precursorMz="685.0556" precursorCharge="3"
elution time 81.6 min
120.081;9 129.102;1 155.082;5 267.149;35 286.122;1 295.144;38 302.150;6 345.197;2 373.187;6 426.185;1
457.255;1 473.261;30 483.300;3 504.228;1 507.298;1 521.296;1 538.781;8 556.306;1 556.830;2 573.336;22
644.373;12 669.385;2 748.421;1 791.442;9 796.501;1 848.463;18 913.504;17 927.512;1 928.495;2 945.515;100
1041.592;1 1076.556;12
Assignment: DLRKLAVNMVPFPRLHF (fairly confident, 90%)
Modified residues: none; Elemental formula: C96H153N27O21S; Precursor mass error: -0.3 ppm; Intensity explained: 10%; Bond coverage: 4 of 16; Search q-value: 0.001; Neutral mass: 2052.145 Da; Order not fixed by the main ion series: D1-V7, N8-M9, P11-F12, P13-F17
Fragment ions:
120.081;9[imm(F)] 129.102;1[unknown] 155.082;5[unknown] 267.149;35[unknown] 286.122;1[unknown] 295.144;38[unknown] 302.150;6[unknown] 345.197;2[unknown] 373.187;6[unknown] 426.185;1[unknown]
457.255;1[y7^2] 473.261;30[unknown] 483.300;3[unknown] 504.228;1[unknown] 507.298;1[unknown] 521.296;1[b9^2] 538.781;8[unknown] 556.306;1[unknown] 556.830;2[unknown] 573.336;22[unknown]
644.373;12[unknown] 669.385;2[y5] 748.421;1[unknown] 791.442;9[unknown] 796.501;1[b7] 848.463;18[unknown] 913.504;17[y7] 927.512;1[unknown] 928.495;2[unknown] 945.515;100[unknown]
1041.592;1[b9] 1076.556;12[unknown]
Likely interfering peptide: FFMPGFAPLTSR [z=2] - 295.144 -> b2, 426.185 -> b3, 573.336 -> y5, 644.373 -> y6, 791.442 -> y7, 848.463 -> y8, 945.515 -> y9, 1076.556 -> y10

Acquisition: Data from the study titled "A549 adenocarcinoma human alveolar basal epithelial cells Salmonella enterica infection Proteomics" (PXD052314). The study covers Escherichia coli and Homo sapiens. Experimental condition: strain: A549; material: cells. No protease was used to prepare these peptides. Acquisition details: instrument Orbitrap Exploris 480, fragmentation HCD.